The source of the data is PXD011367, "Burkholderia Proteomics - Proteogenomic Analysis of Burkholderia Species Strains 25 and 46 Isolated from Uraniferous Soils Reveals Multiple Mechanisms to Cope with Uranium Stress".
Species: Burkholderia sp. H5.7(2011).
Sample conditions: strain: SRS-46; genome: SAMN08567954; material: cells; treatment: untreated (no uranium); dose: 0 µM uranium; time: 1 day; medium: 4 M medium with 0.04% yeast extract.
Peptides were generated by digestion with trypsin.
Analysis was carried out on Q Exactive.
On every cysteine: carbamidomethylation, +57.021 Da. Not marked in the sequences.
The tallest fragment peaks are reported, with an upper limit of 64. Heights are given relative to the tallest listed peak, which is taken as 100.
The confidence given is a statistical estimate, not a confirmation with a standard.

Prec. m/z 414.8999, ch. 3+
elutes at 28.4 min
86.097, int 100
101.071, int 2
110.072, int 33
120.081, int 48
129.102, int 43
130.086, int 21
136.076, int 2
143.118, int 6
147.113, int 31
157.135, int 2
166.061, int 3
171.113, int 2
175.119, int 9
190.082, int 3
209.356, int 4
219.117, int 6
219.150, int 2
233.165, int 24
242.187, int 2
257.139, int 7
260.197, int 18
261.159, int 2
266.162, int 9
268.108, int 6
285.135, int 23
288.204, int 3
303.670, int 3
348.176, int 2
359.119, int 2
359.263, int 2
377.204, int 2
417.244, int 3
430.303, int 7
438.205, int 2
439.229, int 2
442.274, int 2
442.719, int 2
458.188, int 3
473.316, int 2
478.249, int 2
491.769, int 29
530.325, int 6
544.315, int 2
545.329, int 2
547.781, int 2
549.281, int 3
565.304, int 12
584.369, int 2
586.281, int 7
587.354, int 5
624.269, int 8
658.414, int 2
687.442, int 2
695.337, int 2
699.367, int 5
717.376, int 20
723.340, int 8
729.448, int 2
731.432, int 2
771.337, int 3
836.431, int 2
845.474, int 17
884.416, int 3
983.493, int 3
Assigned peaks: 147.113: y1 +K, 260.197: y2 +L, 359.263: y3 +V, 430.303: y4 +A, 545.329: y5 +D, 717.376: y7 +GD, 845.474: y8 +K, 491.769: y9++ +H, 565.304: y10++ +F, 377.204: y10+++, 261.159: b2 +LF, 442.719: b8++, 983.493: b9 +V, 129.102: y1-H2O, 130.086: y1-NH3, 242.187: y2-H2O, 699.367: y7-H2O, 233.165: a2, 143.118: int(AV-CO), 171.113: int(AV), 257.139: int(FH-CO), 266.162: int(HK), 285.135: int(FH), 359.119: int(GDDA), 86.097: imm. L/I, 110.072: imm. H, 120.081: imm. F
Top hit: LFHKGDDAVLK
Probability: 99%
Chemical formula: C57H91N15O16
Measured neutral mass: 1241.678 Da
Order not fixed by the main ion series: G5-D6